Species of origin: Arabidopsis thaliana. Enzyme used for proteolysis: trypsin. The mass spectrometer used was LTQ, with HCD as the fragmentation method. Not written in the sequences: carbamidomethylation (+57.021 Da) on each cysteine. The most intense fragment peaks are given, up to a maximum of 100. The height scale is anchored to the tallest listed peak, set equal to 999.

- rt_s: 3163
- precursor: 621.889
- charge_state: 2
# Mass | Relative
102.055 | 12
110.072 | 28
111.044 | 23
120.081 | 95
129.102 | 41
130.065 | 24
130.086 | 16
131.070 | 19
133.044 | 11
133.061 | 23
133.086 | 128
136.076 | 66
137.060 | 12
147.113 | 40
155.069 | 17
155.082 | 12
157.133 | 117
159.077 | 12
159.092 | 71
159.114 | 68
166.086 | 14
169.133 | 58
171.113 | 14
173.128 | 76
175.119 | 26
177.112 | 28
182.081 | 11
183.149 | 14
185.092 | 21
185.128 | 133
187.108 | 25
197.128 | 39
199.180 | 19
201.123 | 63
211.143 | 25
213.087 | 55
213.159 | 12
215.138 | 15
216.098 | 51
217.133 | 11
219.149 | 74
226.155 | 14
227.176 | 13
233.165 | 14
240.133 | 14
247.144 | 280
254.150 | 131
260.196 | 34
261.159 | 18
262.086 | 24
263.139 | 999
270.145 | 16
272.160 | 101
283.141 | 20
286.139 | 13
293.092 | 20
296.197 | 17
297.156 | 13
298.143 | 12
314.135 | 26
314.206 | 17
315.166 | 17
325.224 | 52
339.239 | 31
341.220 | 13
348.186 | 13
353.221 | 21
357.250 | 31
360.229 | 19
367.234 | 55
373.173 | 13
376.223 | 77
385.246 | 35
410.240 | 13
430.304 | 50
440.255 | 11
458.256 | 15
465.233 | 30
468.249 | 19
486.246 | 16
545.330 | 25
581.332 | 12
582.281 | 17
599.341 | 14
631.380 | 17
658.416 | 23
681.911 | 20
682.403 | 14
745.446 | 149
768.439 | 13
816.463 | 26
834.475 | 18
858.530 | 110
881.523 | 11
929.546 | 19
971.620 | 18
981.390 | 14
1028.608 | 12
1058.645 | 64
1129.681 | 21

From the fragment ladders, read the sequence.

Precursor at m/z 621.889 and 2+, hence neutral mass 1241.763 Da.

Here is the y series, read from the C-terminus and starting from water plus a proton (19.018):
y1 147.113: +128.095 = K
y2 260.196: +113.083 = L/I
y4 430.304: +170.108 = possibly A + V, or G + L/I
y5 545.330: +115.026 = D
y6 658.416: +113.086 = L/I
y7 745.446: +87.030 = S
y8 858.530: +113.084 = L/I
y9 971.620: +113.090 = L/I
y10 1058.645: +87.025 = S
y11 1129.681: +71.036 = A
Final y -> MH+: 113.09 = L/I

Starting from a proton (1.007), the b series reads from the N-terminus:
b2 185.128: +184.121 = possibly A + L/I
b3 272.160: +87.032 = S
b4 385.246: +113.086 = L/I

Sequence with mass gaps: LASLLSLD(170.108 Da)LK. L stands for leucine or isoleucine, which have the same mass.

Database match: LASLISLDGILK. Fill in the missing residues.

170.108: GI, 170.106 by calculation
The whole peptide comes to 1241.759 Da, against 1241.763 measured.

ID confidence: very strong
Peak assignments: y1-H2O 129.102 | y1-NH3 130.086 | y1 147.113 | a2 157.133 | b2 185.128 | b3-H2O 254.150 | y2 260.196 | b3 272.160 | internal LDG 286.139 | internal SLI-H2O 296.197 | internal SLI 314.206 | a4 357.250 | b4-H2O 367.234 | internal SLDG 373.173 | b4 385.246 | y4 430.304 | y5 545.330 | y6 658.416 | y7 745.446 | y8 858.530 | y9 971.620 | y10 1058.645 | y11 1129.681